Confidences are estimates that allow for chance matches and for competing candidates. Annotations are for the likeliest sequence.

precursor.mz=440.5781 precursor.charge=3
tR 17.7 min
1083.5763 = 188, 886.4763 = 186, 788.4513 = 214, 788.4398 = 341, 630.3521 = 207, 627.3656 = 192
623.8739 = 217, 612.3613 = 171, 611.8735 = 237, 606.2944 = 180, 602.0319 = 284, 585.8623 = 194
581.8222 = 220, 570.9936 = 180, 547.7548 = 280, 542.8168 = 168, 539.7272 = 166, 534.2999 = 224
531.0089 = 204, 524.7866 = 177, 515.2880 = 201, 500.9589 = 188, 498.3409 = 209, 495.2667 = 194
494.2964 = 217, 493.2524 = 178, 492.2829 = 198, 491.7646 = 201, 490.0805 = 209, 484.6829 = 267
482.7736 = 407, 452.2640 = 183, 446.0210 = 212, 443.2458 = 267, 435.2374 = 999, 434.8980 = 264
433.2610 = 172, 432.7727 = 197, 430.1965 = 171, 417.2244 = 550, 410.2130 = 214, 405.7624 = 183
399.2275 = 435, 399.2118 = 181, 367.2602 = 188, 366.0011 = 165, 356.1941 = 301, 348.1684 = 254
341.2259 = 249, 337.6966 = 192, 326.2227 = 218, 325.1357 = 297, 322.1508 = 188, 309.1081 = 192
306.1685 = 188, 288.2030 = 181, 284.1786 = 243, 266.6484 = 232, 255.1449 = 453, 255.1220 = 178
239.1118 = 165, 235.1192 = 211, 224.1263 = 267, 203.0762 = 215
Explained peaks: 255.1449: y2; 356.1941: y3; 493.2524: y4; 788.4398: y7; 443.2458: y8^2; 235.1192: b2; 322.1508: b3; 435.2374: b4; 266.6484: b5^2; 482.7736: b9^2; 534.2999: y10-H2O^2; 417.2244: b4-H2O; 306.1685: b6-H2O^2; 434.8980: precursor-NH3^3; 492.2829: int PSLPP
Best match: HPSLPPVVHTVH
Reliability: confident
Calculated mass: 1318.7146 Da | Precursor error: -1.6 ppm | Explained intensity: 33% | Cleavages seen: 7 of 11 | Protein's organism: Mus musculus

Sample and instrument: Sampled organism(s): Mus musculus. There was no protease digestion in this experiment. Instrument for these spectra: timsTOF HT.